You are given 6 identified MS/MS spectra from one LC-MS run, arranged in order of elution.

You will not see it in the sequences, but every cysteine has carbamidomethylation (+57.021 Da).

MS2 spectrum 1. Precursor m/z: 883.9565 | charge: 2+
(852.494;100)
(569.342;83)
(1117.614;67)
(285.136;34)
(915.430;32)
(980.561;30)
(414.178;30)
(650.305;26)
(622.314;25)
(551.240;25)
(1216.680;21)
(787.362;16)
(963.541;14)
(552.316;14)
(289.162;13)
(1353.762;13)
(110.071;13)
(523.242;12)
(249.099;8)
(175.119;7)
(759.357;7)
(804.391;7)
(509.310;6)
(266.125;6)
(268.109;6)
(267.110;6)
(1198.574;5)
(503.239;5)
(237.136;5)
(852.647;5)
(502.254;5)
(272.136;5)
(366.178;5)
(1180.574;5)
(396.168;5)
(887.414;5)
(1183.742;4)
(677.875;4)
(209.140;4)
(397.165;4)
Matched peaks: {"175.119": "y1+ +R", "569.342": "y5+", "852.494": "y8+ +PSV", "980.561": "y9+ +Q", "1117.614": "y10+ +H", "1216.680": "y11+ +V", "285.136": "b2+ +FH", "414.178": "b3+ +E", "551.240": "b4+ +H", "650.305": "b5+ +V", "787.362": "b6+ +H", "915.430": "b7+ +Q", "1198.574": "b10+ +PSV", "552.316": "y5-NH3+", "396.168": "b3-H2O+", "1180.574": "b10-H2O+", "523.242": "a4+", "622.314": "a5+", "209.140": "int HV-CO", "237.136": "int HV", "249.099": "int HE-H2O", "266.125": "int HQ", "267.110": "int HE", "366.178": "int EHV", "502.254": "int HVHQ", "503.239": "int HEHV", "110.071": "imm H"}
Proposed sequence: FHEHVHQPSVPPSLR
ID confidence: high
Error: -1.6 ppm | Protein match: Peroxisomal acyl-coenzyme A oxidase 3 (ACOX3, O15254) | Taxon: Homo sapiens | Observed mass: 1765.898 Da

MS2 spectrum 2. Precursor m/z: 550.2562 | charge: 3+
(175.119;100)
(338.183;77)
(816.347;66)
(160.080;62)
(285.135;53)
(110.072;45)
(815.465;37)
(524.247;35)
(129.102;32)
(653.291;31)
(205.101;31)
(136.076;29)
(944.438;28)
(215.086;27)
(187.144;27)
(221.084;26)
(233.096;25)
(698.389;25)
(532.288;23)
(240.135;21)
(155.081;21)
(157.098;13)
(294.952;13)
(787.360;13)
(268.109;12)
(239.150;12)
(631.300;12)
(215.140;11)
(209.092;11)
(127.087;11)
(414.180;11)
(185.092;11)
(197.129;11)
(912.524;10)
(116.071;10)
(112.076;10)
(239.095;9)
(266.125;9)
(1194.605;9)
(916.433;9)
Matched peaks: {"175.119": "y1+ +R", "338.183": "y2+ +Y", "524.247": "y4+ +GE", "653.291": "y5+ +E", "816.347": "y6+ +Y", "233.096": "b2+ +MT", "215.086": "b2-H2O+", "205.101": "a2+", "187.144": "int TI-CO", "197.129": "int TI-H2O", "215.140": "int TI", "136.076": "imm Y"}
Proposed sequence: MTITEQ(deam)KYEGEYR
ID confidence: high
Error: +1.0 ppm | Protein match: ATP-binding cassette sub-family D member 3 (ABCD3, P28288) | Taxon: Homo sapiens | Observed mass: 1647.747 Da

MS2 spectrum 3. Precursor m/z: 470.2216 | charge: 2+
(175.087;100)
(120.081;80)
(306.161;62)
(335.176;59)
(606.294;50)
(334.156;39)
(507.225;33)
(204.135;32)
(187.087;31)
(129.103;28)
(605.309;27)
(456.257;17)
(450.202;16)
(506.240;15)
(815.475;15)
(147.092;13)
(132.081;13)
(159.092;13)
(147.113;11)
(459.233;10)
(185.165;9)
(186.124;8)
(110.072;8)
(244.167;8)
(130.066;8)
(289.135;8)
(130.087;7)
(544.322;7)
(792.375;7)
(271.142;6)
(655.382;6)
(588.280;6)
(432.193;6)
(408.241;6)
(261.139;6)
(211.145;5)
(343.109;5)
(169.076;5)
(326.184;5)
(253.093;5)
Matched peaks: {"147.113": "y1+ +K", "204.135": "y2+ +G", "335.176": "y3+ +M", "450.202": "y4+ +N(deam)", "507.225": "y5+ +G", "606.294": "y6+ +V", "792.375": "y7+ +W", "334.156": "b2+ +FW", "129.103": "y1-H2O+", "130.087": "y1-NH3+", "186.124": "y2-H2O+", "432.193": "y4-H2O+", "306.161": "a2+", "120.081": "imm F", "159.092": "imm W"}
Proposed sequence: FWVGN(deam)MGK
ID confidence: high
Error: -3.6 ppm | Protein match: Peroxisomal acyl-coenzyme A oxidase 3 (ACOX3, O15254) | Taxon: Homo sapiens | Observed mass: 938.429 Da

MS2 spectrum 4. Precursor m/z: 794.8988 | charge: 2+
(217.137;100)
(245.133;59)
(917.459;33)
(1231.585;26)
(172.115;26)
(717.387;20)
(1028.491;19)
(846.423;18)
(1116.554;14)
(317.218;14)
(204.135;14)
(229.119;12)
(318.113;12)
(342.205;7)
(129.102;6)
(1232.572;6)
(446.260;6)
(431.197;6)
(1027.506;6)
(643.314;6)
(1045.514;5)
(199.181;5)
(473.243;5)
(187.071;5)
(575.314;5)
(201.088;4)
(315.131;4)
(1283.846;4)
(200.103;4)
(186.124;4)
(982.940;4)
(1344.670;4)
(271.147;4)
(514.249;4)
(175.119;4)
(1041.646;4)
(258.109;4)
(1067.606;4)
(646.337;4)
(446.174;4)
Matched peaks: {"204.135": "y2+ +GK", "317.218": "y3+ +L", "446.260": "y4+ +Q(deam)", "646.337": "y6+ +AE", "717.387": "y7+ +A", "846.423": "y8+ +E", "917.459": "y9+ +A", "1045.514": "y10+ +Q", "1116.554": "y11+ +A", "1231.585": "y12+ +D", "1344.670": "y13+ +I", "245.133": "b2+ +ML", "473.243": "b4+ +ID", "129.102": "y1-H2O+", "186.124": "y2-H2O+", "1027.506": "y10-H2O+", "1028.491": "y10-NH3+", "217.137": "a2+", "187.071": "int DA", "200.103": "int AQ", "201.088": "int AE", "229.119": "int ID", "315.131": "int DAQ", "342.205": "int LID"}
Proposed sequence: MLIDAQAEAAEQ(deam)LGK
ID confidence: high
Error: +1.0 ppm | Protein match: Rap1 GTPase-GDP dissociation stimulator 1 (RAP1GDS1, P52306) | Taxon: Homo sapiens | Observed mass: 1587.783 Da

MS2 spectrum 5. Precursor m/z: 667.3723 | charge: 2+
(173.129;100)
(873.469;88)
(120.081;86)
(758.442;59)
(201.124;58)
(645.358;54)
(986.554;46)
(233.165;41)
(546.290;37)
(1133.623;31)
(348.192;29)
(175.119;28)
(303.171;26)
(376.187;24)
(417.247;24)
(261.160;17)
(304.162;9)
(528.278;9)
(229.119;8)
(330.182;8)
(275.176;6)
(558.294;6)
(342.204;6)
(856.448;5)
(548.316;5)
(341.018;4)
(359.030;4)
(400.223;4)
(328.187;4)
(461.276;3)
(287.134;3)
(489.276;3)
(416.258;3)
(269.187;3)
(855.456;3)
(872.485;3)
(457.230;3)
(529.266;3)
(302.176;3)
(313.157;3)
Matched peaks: {"175.119": "y1+ +R", "304.162": "y2+ +Q(deam)", "417.247": "y3+ +L", "546.290": "y4+ +E", "645.358": "y5+ +V", "758.442": "y6+ +L", "873.469": "y7+ +D", "986.554": "y8+ +L", "1133.623": "y9+ +F", "201.124": "b2+ +SL", "348.192": "b3+ +F", "461.276": "b4+ +L", "287.134": "y2-NH3+", "400.223": "y3-NH3+", "528.278": "y4-H2O+", "529.266": "y4-NH3+", "855.456": "y7-H2O+", "856.448": "y7-NH3+", "330.182": "b3-H2O+", "558.294": "b5-H2O+", "173.129": "a2+", "229.119": "int LD", "233.165": "int LF-CO", "261.160": "int LF", "328.187": "int DLV", "342.204": "int LDL", "376.187": "int FLD", "457.230": "int DLVE", "120.081": "imm F"}
Proposed sequence: SLFLDLVELQ(deam)R
ID confidence: high
Error: +0.8 ppm | Protein match: Peroxisomal acyl-coenzyme A oxidase 3 (ACOX3, O15254) | Taxon: Homo sapiens | Observed mass: 1332.730 Da

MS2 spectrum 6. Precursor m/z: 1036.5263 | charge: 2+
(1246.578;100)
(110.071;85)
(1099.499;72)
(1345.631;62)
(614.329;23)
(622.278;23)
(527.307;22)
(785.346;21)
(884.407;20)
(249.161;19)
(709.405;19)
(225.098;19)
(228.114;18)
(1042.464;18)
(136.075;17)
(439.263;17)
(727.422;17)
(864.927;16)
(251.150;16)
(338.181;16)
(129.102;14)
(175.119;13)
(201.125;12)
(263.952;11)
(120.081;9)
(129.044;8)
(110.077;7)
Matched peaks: {"175.119": "y1+ +R", "622.278": "y6+", "785.346": "y7+ +Y", "884.407": "y8+ +V", "1042.464": "y10+ +SA", "1099.499": "y11+ +G", "1246.578": "y12+ +F", "1345.631": "y13+ +V", "527.307": "b4+", "614.329": "b5+ +S", "727.422": "b6+ +L", "709.405": "b6-H2O+", "249.161": "a2+", "201.125": "int SL", "225.098": "int HS", "251.150": "int LH", "338.181": "int LHS", "110.071": "imm H", "120.081": "imm F", "136.075": "imm Y"}
Proposed sequence: YLLHSLVFGSAVYSSGSER
ID confidence: high
Error: +0.3 ppm | Protein match: Peroxisomal acyl-coenzyme A oxidase 3 (ACOX3, O15254) | Taxon: Homo sapiens | Observed mass: 2071.038 Da

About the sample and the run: The sample material stems from Homo sapiens. Digestion protease: trypsin. Peptides were fragmented with HCD.